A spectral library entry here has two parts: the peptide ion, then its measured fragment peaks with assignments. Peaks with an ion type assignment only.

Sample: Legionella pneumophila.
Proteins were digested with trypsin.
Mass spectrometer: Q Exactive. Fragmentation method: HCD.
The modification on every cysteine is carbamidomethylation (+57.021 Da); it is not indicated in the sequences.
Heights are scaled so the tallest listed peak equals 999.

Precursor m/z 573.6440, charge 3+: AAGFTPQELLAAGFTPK
peak 120.08 999 (immonium F); peak 691.38 796 (y7); peak 244.17 654 (y2); peak 620.34 633 (y6); peak 549.30 555 (y5);
peak 804.46 432 (y8); peak 143.08 397 (b2); peak 355.16 382 (internal PQE); peak 115.09 368 (a2); peak 185.13 345 (internal LA);
peak 802.37 318 (b8); peak 226.12 247 (internal PQ); peak 915.46 219 (b9); peak 784.36 191 (b8-H2O); peak 157.13 177 (internal LA-CO);
peak 448.22 175 (b5); peak 101.07 174 (immonium Q); peak 345.21 174 (y3); peak 468.25 159 (internal PQEL); peak 227.18 153 (internal LL);
peak 319.18 152 (a4); peak 147.11 148 (y1); peak 205.10 137 (internal GF); peak 200.10 137 (b3); peak 430.21 126 (b5-H2O);
peak 199.18 123 (internal LL-CO); peak 129.10 119 (y1-H2O); peak 226.16 99 (y2-H2O); peak 243.13 98 (internal EL); peak 897.45 94 (b9-H2O);
peak 177.10 92 (internal GF-CO); peak 673.33 88 (b7); peak 377.18 87 (internal AGFT); peak 917.55 83 (y9); peak 531.29 83 (y5-H2O);
peak 306.15 82 (internal GFT); peak 1046.59 82 (y10); peak 102.06 78 (immonium E); peak 673.37 74 (y7-H2O); peak 347.17 71 (b4);
peak 420.22 70 (a5); peak 456.21 67 (internal TPQE); peak 581.33 65 (internal PQELL)
Confidence in the match: 99%

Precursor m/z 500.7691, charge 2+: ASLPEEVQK
peak 729.38 999 (y6); peak 365.19 306 (y6++); peak 254.15 212 (b3-H2O); peak 356.14 139 (internal PEE); peak 159.08 120 (b2);
peak 455.21 107 (internal PEEV); peak 503.28 103 (y4); peak 129.10 97 (y1-H2O); peak 632.33 96 (y5); peak 147.11 90 (y1);
peak 275.17 75 (y2); peak 583.27 75 (internal PEEVQ); peak 374.24 69 (y3); peak 227.10 67 (internal PE); peak 173.13 60 (internal SL-CO);
peak 842.46 55 (y7); peak 258.14 55 (y2-NH3); peak 131.08 52 (a2); peak 257.16 46 (y2-H2O); peak 141.07 45 (b2-H2O);
peak 228.13 38 (internal VQ); peak 130.09 36 (y1-NH3); peak 199.11 33 (internal PE-CO); peak 421.73 33 (y7++); peak 427.22 31 (internal SLPE);
peak 201.12 30 (internal SL); peak 711.37 26 (y6-H2O); peak 102.06 21 (immonium E); peak 183.15 18 (internal LP-CO); peak 485.27 17 (y4-H2O);
peak 929.49 16 (y8); peak 183.11 15 (internal SL-H2O); peak 101.07 15 (immonium Q); peak 357.18 14 (internal EVQ); peak 211.14 14 (internal LP);
peak 712.35 13 (y6-NH3); peak 614.31 12 (y5-H2O); peak 358.16 11 (internal EEV)
Confidence in the match: 99%

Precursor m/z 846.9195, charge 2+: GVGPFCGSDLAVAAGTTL
peak 1061.47 999 (b11); peak 233.15 997 (y2); peak 120.08 890 (immonium F); peak 215.14 453 (y2-H2O); peak 1160.54 381 (b12);
peak 373.21 290 (y4-H2O); peak 242.15 245 (internal AVA); peak 129.10 225 (a2); peak 990.44 215 (b10); peak 533.29 213 (y6);
peak 515.28 204 (y6-H2O); peak 1043.46 198 (b11-H2O); peak 1231.58 194 (b13); peak 301.15 193 (internal AAGT); peak 444.25 192 (y5-H2O);
peak 132.10 187 (y1); peak 212.10 178 (internal AGT-H2O); peak 200.10 152 (internal AAG); peak 462.26 139 (y5); peak 214.12 134 (b3);
peak 316.19 131 (y3-H2O); peak 1142.53 129 (b12-H2O); peak 302.15 126 (internal GPF); peak 230.11 120 (internal AGT); peak 157.10 107 (b2);
peak 877.35 105 (b9)
Confidence in the match: 99%

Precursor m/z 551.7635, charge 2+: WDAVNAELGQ
peak 147.08 999 (y1); peak 204.10 993 (y2); peak 187.07 771 (y2-NH3); peak 130.05 638 (y1-NH3); peak 101.07 493 (immonium Q);
peak 186.09 353 (y2-H2O); peak 373.15 335 (b3); peak 159.09 213 (immonium W); peak 317.18 197 (y3); peak 429.20 194 (y4-NH3);
peak 302.11 192 (b2); peak 315.13 123 (internal NAE); peak 102.06 117 (immonium E); peak 786.34 92 (b7); peak 769.32 87 (b7-NH3);
peak 129.07 86 (y1-H2O); peak 640.27 77 (b6-NH3); peak 569.24 73 (b5-NH3); peak 285.16 71 (internal AVN); peak 444.23 64 (a4);
peak 428.21 63 (y4-H2O); peak 356.19 59 (internal AVNA); peak 657.30 57 (b6); peak 472.22 53 (b4); peak 299.17 52 (y3-H2O);
peak 414.20 51 (internal VNAE); peak 314.17 48 (internal AEL); peak 286.14 44 (internal DAV); peak 586.26 40 (b5); peak 300.16 37 (y3-NH3);
peak 768.33 33 (b7-H2O); peak 400.18 30 (internal DAVN)
Confidence in the match: 99%

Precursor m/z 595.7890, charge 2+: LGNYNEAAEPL
peak 229.15 999 (y2); peak 132.10 72 (y1); peak 136.08 71 (immonium Y); peak 102.06 40 (immonium E); peak 171.11 33 (b2);
peak 285.16 31 (b3); peak 143.12 28 (a2); peak 315.13 28 (internal NEA); peak 745.31 26 (b7-NH3); peak 244.09 26 (internal NE);
peak 691.30 22 (b6); peak 201.09 22 (internal EA); peak 674.28 21 (b6-NH3); peak 278.11 20 (internal NY); peak 962.42 20 (b9);
peak 816.35 19 (b8-NH3); peak 545.24 17 (b5-NH3); peak 945.39 17 (b9-NH3); peak 762.34 16 (b7); peak 340.19 15 (y3-H2O);
peak 833.38 15 (b8); peak 448.22 15 (b4); peak 386.17 14 (internal NEAA); peak 272.12 14 (internal EAA); peak 173.09 13 (internal EA-CO);
peak 211.14 13 (y2-H2O)
Confidence in the match: 99%